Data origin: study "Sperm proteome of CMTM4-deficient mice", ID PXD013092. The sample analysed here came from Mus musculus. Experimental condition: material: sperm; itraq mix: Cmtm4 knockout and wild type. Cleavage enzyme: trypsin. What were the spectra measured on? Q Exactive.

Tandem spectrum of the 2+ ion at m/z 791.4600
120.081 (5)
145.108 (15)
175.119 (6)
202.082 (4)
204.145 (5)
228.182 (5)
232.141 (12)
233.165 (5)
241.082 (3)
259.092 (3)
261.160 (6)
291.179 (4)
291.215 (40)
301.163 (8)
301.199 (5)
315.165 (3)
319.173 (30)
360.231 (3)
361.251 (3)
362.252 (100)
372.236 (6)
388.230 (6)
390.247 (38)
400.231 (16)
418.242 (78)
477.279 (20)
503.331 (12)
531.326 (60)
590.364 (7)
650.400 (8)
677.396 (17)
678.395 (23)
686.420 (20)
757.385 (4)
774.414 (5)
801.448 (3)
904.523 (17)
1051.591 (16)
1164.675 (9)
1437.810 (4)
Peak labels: y2+ 362.25, b3+ 418.24, b4+ 531.33, y1+ 291.22, a3+ 390.25, b2+ 319.17, b5+ 678.40, y3+ 477.28, y5+ 677.40, y7+ 904.52, b3-H2O+ 400.23, y8+ 1051.59, tag ion 145.11, b1+ 232.14, a4+ 503.33, y9+ 1164.68, a5+ 650.40, b2-H2O+ 301.16, y4+ 590.36, internal LF 261.16, a1+ 204.15, y6-NH3+ 774.41, F immonium 120.08, internal LF-CO 233.17, a2+ 291.18, internal NS 202.08, internal LNS 315.17, internal VLF 360.23
Proposed peptide: (itraq4)-SSVLFLNSLDAK(itraq4), 99%
Mods: an iTRAQ 4-plex tag on the N-terminus and an iTRAQ 4-plex tag on K12; Chemical formula: C66[13C]6H120N16[15N]2O21; Calculated monoisotopic mass: 1580.9017 Da; Mass error: +2.3 ppm; Backbone bonds with an ion: 10 of 11; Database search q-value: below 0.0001; Observed mass: 1580.905 Da; Residues whose order the peaks leave open: L6-N7